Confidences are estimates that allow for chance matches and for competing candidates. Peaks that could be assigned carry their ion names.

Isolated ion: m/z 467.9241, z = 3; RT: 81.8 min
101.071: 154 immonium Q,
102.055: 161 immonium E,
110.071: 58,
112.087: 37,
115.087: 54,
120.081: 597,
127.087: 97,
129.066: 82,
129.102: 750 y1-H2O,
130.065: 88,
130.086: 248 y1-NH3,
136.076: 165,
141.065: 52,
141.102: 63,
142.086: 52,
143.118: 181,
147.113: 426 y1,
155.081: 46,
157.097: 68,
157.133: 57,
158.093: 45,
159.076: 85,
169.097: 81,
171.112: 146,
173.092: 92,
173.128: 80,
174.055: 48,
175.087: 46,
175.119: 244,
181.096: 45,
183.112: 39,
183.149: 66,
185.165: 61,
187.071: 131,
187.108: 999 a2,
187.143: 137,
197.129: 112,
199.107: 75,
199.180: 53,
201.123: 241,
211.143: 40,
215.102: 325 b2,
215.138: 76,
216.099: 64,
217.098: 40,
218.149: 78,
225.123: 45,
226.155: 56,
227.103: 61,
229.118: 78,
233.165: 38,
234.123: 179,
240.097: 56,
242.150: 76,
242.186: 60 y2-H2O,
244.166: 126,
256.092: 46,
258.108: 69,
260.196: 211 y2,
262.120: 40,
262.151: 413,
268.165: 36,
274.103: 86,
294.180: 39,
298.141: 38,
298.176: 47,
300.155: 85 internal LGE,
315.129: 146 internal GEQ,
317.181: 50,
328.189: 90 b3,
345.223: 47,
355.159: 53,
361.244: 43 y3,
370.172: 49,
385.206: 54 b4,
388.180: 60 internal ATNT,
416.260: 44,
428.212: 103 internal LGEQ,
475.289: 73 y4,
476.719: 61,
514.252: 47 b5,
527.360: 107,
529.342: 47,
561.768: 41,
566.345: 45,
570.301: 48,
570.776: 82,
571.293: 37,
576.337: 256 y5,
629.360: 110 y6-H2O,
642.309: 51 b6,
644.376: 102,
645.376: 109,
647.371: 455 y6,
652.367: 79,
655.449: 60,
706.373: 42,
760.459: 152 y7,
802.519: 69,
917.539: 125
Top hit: DVLGEQIATNTLK
Confidence: high, 99%
Modifications: none; Formula: C60H104N16O22; Theoretical neutral mass: 1400.7511 Da; Matched intensity: 43%; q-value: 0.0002

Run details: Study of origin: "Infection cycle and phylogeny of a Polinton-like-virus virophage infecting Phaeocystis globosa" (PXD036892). Conditions of this sample: method: Q Exactive HF. Digestion of the proteins employed trypsin. The fragments were produced by HCD.